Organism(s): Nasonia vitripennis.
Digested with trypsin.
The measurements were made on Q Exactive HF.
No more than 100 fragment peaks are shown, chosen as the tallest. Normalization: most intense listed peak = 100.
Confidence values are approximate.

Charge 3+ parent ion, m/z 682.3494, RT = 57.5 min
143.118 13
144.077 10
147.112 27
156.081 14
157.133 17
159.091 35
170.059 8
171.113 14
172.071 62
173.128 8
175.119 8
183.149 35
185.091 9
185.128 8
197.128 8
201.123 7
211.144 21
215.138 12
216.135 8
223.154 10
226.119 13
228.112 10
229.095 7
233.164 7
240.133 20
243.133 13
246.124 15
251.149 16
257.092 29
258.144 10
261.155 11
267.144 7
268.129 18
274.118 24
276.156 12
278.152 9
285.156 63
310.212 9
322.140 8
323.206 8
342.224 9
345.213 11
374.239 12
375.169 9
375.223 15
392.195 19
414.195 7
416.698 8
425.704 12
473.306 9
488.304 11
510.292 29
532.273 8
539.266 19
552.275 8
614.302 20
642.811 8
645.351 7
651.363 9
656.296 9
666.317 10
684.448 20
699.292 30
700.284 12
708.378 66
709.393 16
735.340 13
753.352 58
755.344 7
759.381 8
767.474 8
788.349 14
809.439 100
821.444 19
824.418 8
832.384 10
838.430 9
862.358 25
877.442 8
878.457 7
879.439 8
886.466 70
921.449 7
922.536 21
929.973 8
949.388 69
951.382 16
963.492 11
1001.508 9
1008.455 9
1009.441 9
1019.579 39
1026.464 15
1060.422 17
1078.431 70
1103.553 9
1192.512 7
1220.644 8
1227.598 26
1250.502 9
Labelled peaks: 809.439 [y(7)], 886.466 [y(17)++], 1019.579 [y(9)], 159.091 [immonium W], 510.292 [y(9)++], 147.112 [y(1)], 274.118 [b(2)], 922.536 [y(8)], 375.223 [y(3)], 1026.464 [b(10)], 246.124 [a(2)], 276.156 [y(2)], 488.304 [y(4)], 258.144 [y(2)-H2O], 1008.455 [b(10)-H2O], 1009.441 [b(10)-NH3], 651.363 [y(5)], 532.273 [int(PITGY)], 322.140 [int(TGY)], 552.275 [int(PPKND)], 1220.644 [y(12)], 929.973 [y(18)++], 323.206 [int(PPK)]
Best match: WSPPKNDGGSPITGYIVEK
How sure: firm, 99%
Modified residues: none | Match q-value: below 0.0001 | Order not shown by the fragments: P3-D7, G8-S10, T13-G14
Probable second peptide in the scan: NGLESYC[Carbamidomethyl]FNMK/2 at m/z 681.79, with 172.071 [b(2)], 278.152 [y(2)], 285.156 [b(3)], 392.195 [y(3)], 414.195 [b(4)], 539.266 [y(4)], 699.292 [y(5)], 862.358 [y(6)], 949.388 [y(7)], 1078.431 [y(8)]